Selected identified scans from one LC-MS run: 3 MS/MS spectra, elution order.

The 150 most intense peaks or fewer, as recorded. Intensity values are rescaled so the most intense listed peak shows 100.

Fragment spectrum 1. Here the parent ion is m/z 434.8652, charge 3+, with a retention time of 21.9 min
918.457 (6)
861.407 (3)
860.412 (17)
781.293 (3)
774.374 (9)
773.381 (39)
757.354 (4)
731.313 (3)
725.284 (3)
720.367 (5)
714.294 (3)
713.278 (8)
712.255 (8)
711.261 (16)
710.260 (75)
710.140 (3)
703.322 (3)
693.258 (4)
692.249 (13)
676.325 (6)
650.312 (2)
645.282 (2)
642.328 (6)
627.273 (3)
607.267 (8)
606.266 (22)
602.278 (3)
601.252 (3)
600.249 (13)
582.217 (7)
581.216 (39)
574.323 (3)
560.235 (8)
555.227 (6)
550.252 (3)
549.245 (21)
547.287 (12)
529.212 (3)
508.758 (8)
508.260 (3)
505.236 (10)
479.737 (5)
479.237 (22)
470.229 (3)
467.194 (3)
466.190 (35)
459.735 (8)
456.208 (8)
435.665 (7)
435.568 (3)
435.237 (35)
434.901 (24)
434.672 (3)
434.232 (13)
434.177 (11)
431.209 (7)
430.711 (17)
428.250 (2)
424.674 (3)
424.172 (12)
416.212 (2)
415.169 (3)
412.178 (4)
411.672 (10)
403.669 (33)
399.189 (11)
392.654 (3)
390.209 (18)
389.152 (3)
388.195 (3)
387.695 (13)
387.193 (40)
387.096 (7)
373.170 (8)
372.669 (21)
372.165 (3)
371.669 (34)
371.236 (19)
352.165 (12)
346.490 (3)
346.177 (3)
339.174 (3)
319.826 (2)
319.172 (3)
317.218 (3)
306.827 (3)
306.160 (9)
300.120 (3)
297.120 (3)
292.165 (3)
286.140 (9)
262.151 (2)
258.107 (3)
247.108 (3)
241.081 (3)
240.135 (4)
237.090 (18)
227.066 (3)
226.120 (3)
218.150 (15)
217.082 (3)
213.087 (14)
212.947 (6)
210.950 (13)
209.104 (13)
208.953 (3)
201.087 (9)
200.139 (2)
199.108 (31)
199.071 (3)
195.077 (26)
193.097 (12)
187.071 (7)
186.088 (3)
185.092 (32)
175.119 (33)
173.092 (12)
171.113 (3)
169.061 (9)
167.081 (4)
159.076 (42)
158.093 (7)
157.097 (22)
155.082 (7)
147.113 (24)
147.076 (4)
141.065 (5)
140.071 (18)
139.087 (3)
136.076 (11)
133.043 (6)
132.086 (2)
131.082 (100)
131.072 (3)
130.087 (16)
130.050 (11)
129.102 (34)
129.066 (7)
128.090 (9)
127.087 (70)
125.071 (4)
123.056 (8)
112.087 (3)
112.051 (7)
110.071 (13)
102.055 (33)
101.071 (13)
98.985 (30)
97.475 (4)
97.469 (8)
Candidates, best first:
1. ETDPSPEERDK | confident
Modified residues: none; Precursor mass error: +0.2 ppm; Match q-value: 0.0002
Assignments:
ion	m/z
a1	102.055
imm R-NH3	112.087
y1-H2O	129.102
y1-NH3	130.087
y1	147.113
b2-H2O	213.087
y8+++	319.826
y6++	387.193
y6++ isotope	387.695
y6++ 2nd isotope	388.195
y7++	430.711
y7++ isotope	431.209
y8-H2O++	470.229
y8++	479.237
y8++ isotope	479.737
y4	547.287
y5	676.325
y6	773.381
y7	860.412
Likely co-fragmented peptide: KEESAGEEQVAK (3+), giving y2 218.150, y3 317.218, y5 574.323, b6 602.278, y9 918.457

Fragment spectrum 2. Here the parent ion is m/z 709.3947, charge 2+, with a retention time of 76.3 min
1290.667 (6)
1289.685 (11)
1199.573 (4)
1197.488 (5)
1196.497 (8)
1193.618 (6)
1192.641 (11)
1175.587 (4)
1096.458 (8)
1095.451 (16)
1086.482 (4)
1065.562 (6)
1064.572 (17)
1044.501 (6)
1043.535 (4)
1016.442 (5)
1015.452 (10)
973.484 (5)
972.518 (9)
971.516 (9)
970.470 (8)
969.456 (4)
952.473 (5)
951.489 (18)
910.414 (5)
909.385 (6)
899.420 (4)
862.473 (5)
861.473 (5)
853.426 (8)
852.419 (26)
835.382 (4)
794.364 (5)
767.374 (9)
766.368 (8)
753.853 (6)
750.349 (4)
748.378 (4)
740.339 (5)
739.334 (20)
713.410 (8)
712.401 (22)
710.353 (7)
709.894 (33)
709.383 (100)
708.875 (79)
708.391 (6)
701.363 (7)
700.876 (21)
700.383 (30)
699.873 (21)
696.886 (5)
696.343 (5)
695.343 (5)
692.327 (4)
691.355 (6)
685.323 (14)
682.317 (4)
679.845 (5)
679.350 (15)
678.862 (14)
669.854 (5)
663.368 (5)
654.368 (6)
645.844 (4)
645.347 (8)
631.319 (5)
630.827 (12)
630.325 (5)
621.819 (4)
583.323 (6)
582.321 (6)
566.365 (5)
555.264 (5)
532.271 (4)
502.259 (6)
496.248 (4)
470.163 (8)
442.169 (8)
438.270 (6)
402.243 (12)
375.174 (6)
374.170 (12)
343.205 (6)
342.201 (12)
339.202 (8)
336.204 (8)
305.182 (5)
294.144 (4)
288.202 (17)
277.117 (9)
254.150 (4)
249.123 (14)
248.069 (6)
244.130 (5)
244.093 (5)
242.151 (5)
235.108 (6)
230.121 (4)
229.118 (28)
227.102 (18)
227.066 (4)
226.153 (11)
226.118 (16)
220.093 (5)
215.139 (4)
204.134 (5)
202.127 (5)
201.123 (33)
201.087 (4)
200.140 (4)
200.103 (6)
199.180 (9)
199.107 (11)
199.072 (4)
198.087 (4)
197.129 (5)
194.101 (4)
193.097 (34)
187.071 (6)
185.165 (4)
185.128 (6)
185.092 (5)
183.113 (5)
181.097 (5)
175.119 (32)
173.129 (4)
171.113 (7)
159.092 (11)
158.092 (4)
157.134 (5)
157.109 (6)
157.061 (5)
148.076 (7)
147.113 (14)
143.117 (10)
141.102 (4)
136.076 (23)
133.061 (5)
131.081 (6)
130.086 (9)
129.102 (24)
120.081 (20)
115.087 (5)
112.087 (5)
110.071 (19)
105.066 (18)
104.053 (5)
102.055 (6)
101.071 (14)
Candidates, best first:
1. KPQLVIGGESFSR | confident
Modified residues: none; Precursor mass error: +1.6 ppm; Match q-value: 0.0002
Assignments:
ion	m/z
imm Q	101.071
imm E	102.055
imm R-NH3	112.087
imm F	120.081
y1-H2O	157.109
y1-NH3	158.092
y1	175.119
b2	226.153
int. GGE	244.093
b3-H2O	336.204
int. PQL	339.202
int. PQLV	438.270
y4	496.248
b5	566.365
y12++	645.347
y12++ isotope	645.844
y6	682.317
parent-H2O++	700.383
y7	739.334
y7 isotope	740.339
y8	852.419
y8 isotope	853.426
y9	951.489
y10	1064.572
y11	1192.641
y12	1289.685

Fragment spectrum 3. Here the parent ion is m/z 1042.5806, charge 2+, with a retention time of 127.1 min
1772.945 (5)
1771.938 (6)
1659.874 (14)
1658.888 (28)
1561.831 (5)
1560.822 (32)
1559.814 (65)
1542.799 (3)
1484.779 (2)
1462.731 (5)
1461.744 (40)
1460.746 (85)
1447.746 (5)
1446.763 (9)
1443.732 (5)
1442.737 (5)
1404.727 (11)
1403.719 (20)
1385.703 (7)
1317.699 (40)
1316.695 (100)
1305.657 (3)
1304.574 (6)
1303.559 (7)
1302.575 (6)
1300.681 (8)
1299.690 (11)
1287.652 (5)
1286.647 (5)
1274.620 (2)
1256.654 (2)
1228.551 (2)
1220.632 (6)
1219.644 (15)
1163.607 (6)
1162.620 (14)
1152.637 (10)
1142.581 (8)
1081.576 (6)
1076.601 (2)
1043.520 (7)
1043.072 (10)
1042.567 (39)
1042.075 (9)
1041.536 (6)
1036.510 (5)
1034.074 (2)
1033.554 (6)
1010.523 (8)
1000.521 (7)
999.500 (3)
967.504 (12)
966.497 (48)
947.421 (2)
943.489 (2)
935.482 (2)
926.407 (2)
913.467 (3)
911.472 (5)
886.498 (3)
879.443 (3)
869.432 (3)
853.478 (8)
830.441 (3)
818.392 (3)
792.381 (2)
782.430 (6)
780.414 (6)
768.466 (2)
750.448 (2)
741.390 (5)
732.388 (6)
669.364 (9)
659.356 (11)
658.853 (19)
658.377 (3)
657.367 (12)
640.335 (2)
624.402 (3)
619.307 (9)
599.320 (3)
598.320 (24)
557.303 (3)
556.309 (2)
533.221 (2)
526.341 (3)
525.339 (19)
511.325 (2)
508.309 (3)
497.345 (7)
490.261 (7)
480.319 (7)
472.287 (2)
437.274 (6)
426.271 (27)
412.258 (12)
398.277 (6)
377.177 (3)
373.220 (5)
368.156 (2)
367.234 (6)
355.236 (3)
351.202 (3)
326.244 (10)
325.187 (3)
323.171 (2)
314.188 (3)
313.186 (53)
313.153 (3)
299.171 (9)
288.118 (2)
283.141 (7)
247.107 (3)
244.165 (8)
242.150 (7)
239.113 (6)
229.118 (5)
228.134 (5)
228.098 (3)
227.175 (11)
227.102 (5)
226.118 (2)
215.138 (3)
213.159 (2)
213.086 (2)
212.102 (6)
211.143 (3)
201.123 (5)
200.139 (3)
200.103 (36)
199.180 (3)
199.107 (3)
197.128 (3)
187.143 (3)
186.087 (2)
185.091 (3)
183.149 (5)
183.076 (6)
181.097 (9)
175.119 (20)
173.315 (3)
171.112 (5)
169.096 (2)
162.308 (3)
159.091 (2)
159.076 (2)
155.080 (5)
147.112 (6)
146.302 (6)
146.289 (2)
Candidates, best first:
1. AQLLVVGSPGPVPHLELSDR | confident
Modified residues: none; Precursor mass error: +1.9 ppm; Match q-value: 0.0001
Assignments:
ion	m/z
int. PG	155.080
y1	175.119
b2-NH3	183.076
int. SP	185.091
int. PV	197.128
int. LL-CO	199.180
b2	200.103
int. LS	201.123
int. LV	213.159
int. LL	227.175
int. QL	242.150
b3	313.186
b3 isotope	314.188
int. LLV	326.244
int. PGPV	351.202
int. QLL	355.236
y3	377.177
a4	398.277
b4	426.271
y4	490.261
a5	497.345
b5-NH3	508.309
b5	525.339
b5 isotope	526.341
y5	619.307
b6	624.402
y12++	658.853
y12++ isotope	659.356
y6	732.388
b8-H2O	750.448
b8	768.466
y15++	780.414
y17++	886.498
y8	966.497
y8 isotope	967.504
parent-NH3++	1034.074
y10	1162.620
y11	1219.644
y12	1316.695
y12 isotope	1317.699
y13-H2O	1385.703
y13	1403.719
y13 isotope	1404.727
y14-H2O	1442.737
y14-H2O isotope	1443.732
y14	1460.746
y14 isotope	1461.744
y15-NH3	1542.799
y15	1559.814
y15 isotope	1560.822
y15 2nd isotope	1561.831
y16	1658.888

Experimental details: Biological source: Mus musculus. Conditions of this sample: genotype: wild type. Protein digestion was performed with trypsin. The fragmentation method was HCD, and the measurements were made on Q Exactive Plus.